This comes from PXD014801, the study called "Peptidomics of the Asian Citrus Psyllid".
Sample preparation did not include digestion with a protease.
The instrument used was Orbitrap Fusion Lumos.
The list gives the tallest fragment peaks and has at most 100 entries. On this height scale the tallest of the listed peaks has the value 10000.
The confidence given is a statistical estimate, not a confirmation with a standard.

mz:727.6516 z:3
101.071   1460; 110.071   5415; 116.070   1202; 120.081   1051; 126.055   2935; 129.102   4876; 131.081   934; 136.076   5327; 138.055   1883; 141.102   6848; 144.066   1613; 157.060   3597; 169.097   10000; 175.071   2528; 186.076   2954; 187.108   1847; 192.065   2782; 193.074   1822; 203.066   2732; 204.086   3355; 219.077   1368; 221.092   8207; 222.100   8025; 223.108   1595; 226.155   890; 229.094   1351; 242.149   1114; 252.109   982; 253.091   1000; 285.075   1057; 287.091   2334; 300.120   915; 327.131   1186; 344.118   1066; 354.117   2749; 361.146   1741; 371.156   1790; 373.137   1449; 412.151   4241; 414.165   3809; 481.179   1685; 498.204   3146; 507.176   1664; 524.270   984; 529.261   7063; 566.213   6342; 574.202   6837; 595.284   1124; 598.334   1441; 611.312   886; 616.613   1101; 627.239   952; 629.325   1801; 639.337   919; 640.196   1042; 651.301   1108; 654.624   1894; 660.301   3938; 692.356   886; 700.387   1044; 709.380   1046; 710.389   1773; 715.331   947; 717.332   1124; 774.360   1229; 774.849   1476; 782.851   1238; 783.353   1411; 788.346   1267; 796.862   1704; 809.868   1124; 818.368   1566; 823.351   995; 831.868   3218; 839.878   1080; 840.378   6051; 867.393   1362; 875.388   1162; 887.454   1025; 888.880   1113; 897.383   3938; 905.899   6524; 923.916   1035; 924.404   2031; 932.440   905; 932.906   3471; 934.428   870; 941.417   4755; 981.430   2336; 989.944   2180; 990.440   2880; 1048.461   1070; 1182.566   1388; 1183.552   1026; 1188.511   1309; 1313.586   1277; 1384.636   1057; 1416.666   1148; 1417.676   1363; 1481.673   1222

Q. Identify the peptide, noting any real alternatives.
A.
* SDPAMSYQIGRNAYEHNNN | 0.99

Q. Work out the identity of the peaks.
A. 361.15 [y3]; 498.20 [y4]; 1188.51 [y10]; 651.30 [y11++]; 715.33 [y12++]; 796.86 [y13++]; 840.38 [y14++]; 905.90 [y15++]; 941.42 [y16++]; 989.94 [y17++]; 660.30 [y17+++]; 203.07 [b2]; 300.12 [b3]; 371.16 [b4]; 229.09 [y2-H2O]; 344.12 [y3-NH3]; 481.18 [y4-NH3]; 788.35 [y13-NH3++]; 831.87 [y14-NH3++]; 897.38 [y15-NH3++]; 932.91 [y16-NH3++]; 981.43 [y17-NH3++]; 175.07 [a2]; 101.07 [immonium Q]; 110.07 [immonium H]; 136.08 [immonium Y]; 990.44 [y17++ M+1]